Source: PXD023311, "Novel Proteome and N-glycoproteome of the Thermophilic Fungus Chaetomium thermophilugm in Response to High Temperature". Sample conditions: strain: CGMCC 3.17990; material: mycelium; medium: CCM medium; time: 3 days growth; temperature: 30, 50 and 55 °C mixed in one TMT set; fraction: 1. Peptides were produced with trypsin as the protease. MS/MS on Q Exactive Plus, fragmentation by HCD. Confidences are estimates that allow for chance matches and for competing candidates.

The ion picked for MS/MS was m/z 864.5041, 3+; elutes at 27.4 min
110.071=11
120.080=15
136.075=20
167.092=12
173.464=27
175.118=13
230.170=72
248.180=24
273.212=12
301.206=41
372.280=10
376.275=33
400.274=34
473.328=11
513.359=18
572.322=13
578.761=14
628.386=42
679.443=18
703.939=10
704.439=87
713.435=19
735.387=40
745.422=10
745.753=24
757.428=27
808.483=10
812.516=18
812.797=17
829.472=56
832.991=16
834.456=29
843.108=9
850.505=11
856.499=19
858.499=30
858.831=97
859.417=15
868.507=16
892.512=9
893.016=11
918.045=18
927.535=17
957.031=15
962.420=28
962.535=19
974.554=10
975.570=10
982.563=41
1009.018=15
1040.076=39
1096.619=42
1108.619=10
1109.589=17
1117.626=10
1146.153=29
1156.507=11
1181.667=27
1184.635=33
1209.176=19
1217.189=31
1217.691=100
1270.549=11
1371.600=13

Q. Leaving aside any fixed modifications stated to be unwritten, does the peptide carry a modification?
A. Yes. Present: a TMT 6/10/11-plex tag on the N-terminus, a TMT 6/10/11-plex tag on K11 and a TMT 6/10/11-plex tag on K17.

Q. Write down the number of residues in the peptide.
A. Residue count: 17.

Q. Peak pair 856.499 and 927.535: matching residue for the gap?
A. The gap comes to 71.036. The residue that fits is alanine (A), residue mass 71.037.

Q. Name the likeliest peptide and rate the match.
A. (tmt)-AVIDEVAAADK(tmt)LEEFRK(tmt) - 99%

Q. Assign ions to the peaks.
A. 858.831 -> precursor-NH3+++; 704.439 -> y7++; 230.170 -> whole tag; 628.386 -> b4; 1096.619 -> y15++; 982.563 -> y13++; 301.206 -> b1; 1040.076 -> y14++; 400.274 -> b2; 376.275 -> y1; 1184.635 -> b10; 858.499 -> precursor-H2O+++; 1146.153 -> y16++; 757.428 -> b5; 856.499 -> b6; 918.045 -> y12++; 513.359 -> b3; 679.443 -> y3; 927.535 -> b7; 832.991 -> y10++; 868.507 -> y11++; 957.031 -> b14++; 120.080 -> imm F; 273.212 -> a1; 893.016 -> b13++ M+1; 1108.619 -> b16++; 808.483 -> y4; 372.280 -> a2; 892.512 -> b13++

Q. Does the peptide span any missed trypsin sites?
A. Yes, 2: after K11 and R16.